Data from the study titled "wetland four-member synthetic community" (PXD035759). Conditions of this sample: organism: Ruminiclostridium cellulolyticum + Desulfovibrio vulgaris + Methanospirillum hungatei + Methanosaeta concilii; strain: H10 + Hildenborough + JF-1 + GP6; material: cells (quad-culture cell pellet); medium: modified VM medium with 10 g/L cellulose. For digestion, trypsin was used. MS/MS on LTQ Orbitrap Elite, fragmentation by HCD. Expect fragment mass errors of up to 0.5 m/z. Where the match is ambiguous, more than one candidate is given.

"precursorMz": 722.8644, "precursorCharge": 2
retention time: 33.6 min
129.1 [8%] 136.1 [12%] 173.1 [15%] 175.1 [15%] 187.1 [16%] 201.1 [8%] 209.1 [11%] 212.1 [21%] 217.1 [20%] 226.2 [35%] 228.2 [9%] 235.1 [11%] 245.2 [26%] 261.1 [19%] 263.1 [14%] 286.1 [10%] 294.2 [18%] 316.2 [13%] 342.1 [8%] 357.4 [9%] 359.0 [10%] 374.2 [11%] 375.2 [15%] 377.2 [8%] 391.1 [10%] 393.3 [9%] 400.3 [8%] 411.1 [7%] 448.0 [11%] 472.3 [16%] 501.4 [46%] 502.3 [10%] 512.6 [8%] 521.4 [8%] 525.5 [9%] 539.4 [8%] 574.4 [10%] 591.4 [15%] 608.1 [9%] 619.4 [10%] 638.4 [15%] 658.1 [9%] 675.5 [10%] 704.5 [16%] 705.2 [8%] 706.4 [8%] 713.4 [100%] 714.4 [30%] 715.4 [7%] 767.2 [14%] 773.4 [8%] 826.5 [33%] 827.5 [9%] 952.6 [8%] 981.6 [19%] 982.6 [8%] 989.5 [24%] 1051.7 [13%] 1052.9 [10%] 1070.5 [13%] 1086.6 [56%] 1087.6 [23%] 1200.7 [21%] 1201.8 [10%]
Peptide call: FPNPYIPDTPQR - firm
Calculated mass: 1443.7147 Da | Mass error: -0.3 ppm | Matched intensity: 45% | Cleavages seen: 8 of 11 | Protein: Mannitol dehydrogenase domain protein (Ccel_0139, B8I4H3) | Residues: 395-406 | Species: Ruminiclostridium cellulolyticum
Fragment assignments: 175.1 [y1 +R], 400.3 [y3 +PQ], 501.4 [y4 +T], 713.4 [y6 +PD], 357.4 [y6^2], 826.5 [y7 +I], 989.5 [y8 +Y], 1086.6 [y9 +P], 1200.7 [y10 +N], 245.2 [b2 +FP], 619.4 [b5 +NPY], 342.1 [b3-NH3], 217.1 [a2], 591.4 [a5], 136.1 [Imm-Y], 502.3 [y4 M+1], 827.5 [y7 M+1], 1087.6 [y9 M+1], 1201.8 [y10 M+1]